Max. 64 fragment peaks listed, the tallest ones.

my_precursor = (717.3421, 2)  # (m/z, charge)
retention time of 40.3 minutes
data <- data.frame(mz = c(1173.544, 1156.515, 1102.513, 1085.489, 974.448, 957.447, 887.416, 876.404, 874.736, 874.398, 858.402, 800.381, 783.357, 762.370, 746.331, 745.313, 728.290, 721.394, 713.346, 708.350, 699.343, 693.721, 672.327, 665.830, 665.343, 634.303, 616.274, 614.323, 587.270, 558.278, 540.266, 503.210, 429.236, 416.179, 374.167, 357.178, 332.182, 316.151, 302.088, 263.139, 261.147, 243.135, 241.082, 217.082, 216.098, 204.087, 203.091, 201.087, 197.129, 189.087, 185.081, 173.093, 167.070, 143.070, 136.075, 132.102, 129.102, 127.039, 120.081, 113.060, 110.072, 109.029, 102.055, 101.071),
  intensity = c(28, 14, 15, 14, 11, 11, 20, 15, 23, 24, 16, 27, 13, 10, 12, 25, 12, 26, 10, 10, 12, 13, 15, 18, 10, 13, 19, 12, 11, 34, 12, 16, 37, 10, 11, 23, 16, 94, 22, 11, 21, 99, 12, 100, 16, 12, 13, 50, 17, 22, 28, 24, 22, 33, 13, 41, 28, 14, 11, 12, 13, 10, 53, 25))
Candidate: SEVLENQSSQAEL
Assignment confidence: very high, 99%
Formula: C58H96N16O26 | Calculated mass: 1432.6682 Da | Precursor error: +1.0 ppm | Explained intensity: 63% | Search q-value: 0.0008 | Protein match: Chromogranin-A (CHGA, P10645) | Residues: 105-117 | Neutral mass: 1432.670 Da
Peak labels:
imm. Q: 101.07
imm. E: 102.06
y1: 132.10
internal AE-CO: 173.09
a2: 189.09
internal AE: 201.09
internal QS: 216.10
b2: 217.08
y2-H2O: 243.14
y2: 261.15
b3: 316.15
y3: 332.18
internal LEN: 357.18
internal SSQA: 374.17
internal SQAE: 416.18
b4: 429.24
b5-H2O: 540.27
b5: 558.28
y6: 634.30
b6: 672.33
prec-H2O^2: 708.35
y7: 762.37
b7-NH3: 783.36
b7: 800.38
y8-H2O: 858.40
y8: 876.40
b8: 887.42
b9: 974.45
b10-NH3: 1085.49
b10: 1102.51
b11-NH3: 1156.52
b11: 1173.54

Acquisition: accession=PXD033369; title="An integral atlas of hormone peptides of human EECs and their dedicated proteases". The sample was taken from Homo sapiens. Sample details: genotype: wild type. Data were acquired on peptides that had not been treated with a protease. Instrument for these spectra: Orbitrap Exploris 480.